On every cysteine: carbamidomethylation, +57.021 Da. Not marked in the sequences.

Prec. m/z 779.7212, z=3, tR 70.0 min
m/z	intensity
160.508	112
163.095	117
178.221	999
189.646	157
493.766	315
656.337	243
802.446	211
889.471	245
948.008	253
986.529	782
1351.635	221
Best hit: GFGDPFSGKDPFVPSSAAK[GG]PSK
Match probability: 0.50
Runners-up: GFGDPFSGKDPFVPSSAAKPSK[GG] (prob. 0.10); another sequence or form (prob. 0.40)
The site of the modification is ambiguous.
Measured neutral mass: 2336.142 Da
Assignments (first sequence):
160.508	112	none
163.095	117	none
178.221	999	none
189.646	157	none
493.766	315	y9(2+)
656.337	243	internal PSSAAK[GG]
802.446	211	y7
889.471	245	y8
948.008	253	none
986.529	782	y9
1351.635	221	b13

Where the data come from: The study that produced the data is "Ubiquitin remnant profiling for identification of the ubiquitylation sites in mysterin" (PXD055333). The sample material stems from Homo sapiens. The sample: strain: HEK293T; material: cells; extract: K-ε-GG ubiquitin remnant peptide enrichment. For digestion, trypsin was used. Data were collected with HCD fragmentation on Orbitrap Fusion Lumos.